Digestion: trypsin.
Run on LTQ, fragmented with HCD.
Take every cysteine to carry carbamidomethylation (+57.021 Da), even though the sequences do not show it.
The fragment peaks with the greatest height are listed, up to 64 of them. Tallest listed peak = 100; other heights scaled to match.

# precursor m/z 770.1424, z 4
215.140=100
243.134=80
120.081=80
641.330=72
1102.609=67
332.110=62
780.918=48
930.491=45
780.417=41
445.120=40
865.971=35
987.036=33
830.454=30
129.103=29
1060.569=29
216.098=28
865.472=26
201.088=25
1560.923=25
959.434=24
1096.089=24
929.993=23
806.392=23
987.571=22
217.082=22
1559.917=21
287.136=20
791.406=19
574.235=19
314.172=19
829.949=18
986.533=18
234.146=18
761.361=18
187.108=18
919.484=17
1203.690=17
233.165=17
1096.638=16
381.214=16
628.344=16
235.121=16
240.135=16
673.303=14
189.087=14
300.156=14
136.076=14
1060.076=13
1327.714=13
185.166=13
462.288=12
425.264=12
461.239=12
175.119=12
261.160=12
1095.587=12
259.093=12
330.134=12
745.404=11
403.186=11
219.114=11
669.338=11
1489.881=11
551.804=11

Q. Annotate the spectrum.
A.
ion	m/z
y2 +SK	234.146
y3 +F	381.214
y5 +PY	641.330
y9	1102.609
y9++	551.804
y13++	780.417
y14++ +V	829.949
y15++ +A	865.472
y16++ +E	929.993
y17++ +L	986.533
y18++ +F	1060.076
y19++ +A	1095.587
b2 +LE	243.134
b5 +SED	574.235
b6 +V	673.303
b9 +SQA	959.434
y1-H2O	129.103
a2	215.140
int VS	187.108
int ES-CO	189.087
int EA	201.088
int SQ	216.098
int ES	217.082
int AF	219.114
int FL-CO	233.165
int PH	235.121
int EE	259.093
int FL	261.160
int SQA	287.136
int EAV	300.156
int LEA	314.172
int SED	332.110
int AFLE	461.239
imm. F	120.081
imm. Y	136.076
y13++ 13C	780.918
y14++ 13C	830.454
y15++ 13C	865.971
y16++ 13C	930.491
y17++ 13C	987.036
y18++ 13C	1060.569
y19++ 13C	1096.089

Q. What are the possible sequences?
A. LESEDVSQAFLEAVAEEKPHVKPYFSK
Chance of being right: 99%

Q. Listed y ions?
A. y2, y3, y5, y9, y13, y14, y15, y16, y17, y18 and y19.

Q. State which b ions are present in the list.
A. b2, b5, b6 and b9.